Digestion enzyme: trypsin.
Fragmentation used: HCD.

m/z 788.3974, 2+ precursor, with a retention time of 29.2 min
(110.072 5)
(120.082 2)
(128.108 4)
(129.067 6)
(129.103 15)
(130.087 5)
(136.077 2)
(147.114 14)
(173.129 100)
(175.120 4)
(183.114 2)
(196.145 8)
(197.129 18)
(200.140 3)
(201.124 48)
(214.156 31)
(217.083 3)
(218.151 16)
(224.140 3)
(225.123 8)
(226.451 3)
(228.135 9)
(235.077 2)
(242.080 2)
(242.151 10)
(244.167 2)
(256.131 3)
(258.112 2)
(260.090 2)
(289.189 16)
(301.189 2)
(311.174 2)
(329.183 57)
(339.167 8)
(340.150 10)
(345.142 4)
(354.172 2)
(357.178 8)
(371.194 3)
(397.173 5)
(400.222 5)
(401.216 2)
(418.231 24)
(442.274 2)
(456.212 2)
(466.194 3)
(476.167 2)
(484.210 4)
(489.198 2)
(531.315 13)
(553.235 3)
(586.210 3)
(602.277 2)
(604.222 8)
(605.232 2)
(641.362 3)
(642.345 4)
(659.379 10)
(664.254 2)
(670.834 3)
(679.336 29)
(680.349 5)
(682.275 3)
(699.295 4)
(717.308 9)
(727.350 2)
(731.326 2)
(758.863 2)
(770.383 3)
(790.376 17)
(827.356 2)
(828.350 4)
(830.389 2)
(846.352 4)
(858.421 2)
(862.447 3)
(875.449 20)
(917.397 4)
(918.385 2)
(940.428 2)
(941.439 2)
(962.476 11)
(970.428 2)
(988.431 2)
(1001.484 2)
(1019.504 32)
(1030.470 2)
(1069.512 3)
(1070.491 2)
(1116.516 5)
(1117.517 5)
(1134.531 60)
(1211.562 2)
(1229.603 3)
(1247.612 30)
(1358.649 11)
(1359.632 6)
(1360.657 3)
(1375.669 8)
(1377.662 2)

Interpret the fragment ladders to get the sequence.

The precursor has m/z 788.3974 and charge 2+, which gives a neutral mass of 1574.780 Da.

Reading the y ions from the C-terminus, with water plus a proton (19.018) as the start:
y1 147.114: +128.096 = K
y2 218.151: +71.037 = A
y3 289.189: +71.038 = A
y4 418.231: +129.042 = E
y5 531.315: +113.084 = L/I
y6 659.379: +128.064 = Q
y8 875.449: +216.070 = possibly D + T, or E + S (order not shown)
y9 962.476: +87.027 = S
y10 1019.504: +57.028 = G
y11 1134.531: +115.027 = D
y12 1247.612: +113.081 = L/I
y13 1375.669: +128.057 = Q
The last y ion falls 200.12 short of MH+, which corresponds to possibly L/I + S, or T + V (order not shown)

Here is the b series, read from the N-terminus and starting from a proton (1.007):
b2 201.124: +200.117 = possibly L/I + S, or T + V (order not shown)
b3 329.183: +128.059 = Q
b(n) 1358.649: +1029.466 = a gap, not read here
Whole peptide (MH+, less water) minus the last b ion: 199.13 = possibly A + K (order not shown)

Together the steps give <gap 200.117>QLDGS<gap 216.070>QLEAAK, with each open stretch written as its mass. I and L are not distinguished.

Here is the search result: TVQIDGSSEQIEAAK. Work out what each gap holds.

- TV: calculated 200.116, observed 200.117
- SE: calculated 216.075, observed 216.070
Its calculated mass is 1574.779 Da, and the precursor gives 1574.780.

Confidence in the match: almost certain, 99%
Annotation: 173.129 a2+ | 1134.531 y11+ | 329.183 b3+ | 201.124 b2+ | 1019.504 y10+ | 214.156 int(QI-CO) | 1247.612 y12+ | 679.336 y13-H2O++ | 418.231 y4+ | 875.449 y8+ | 218.151 y2+ | 289.189 y3+ | 129.103 y1-H2O+ | 147.114 y1+ | 531.315 y5+ | 962.476 y9+ | 1358.649 b13+ | 659.379 y6+ | 242.151 int(QI) | 228.135 int(VQ) | 357.178 int(QID) | 1375.669 y13+ | 130.087 y1-NH3+ | 1117.517 y11-H2O+ M+1 | 400.222 y4-H2O+ | 1116.516 y11-H2O+ | 345.142 int(SEQ) | 642.345 y6-NH3+ | 200.140 y2-H2O+ | 1229.603 y12-H2O+ | 217.083 int(SE) | 371.194 int(EQI) | 641.362 y6-H2O+ | 311.174 b3-H2O+ | 1001.484 y10-H2O+ | 301.189 a3+ | 242.080 int(DGS-H2O) | 258.112 int(EQ) | 858.421 y8-NH3+ | 183.114 b2-H2O+ | 260.090 int(DGS)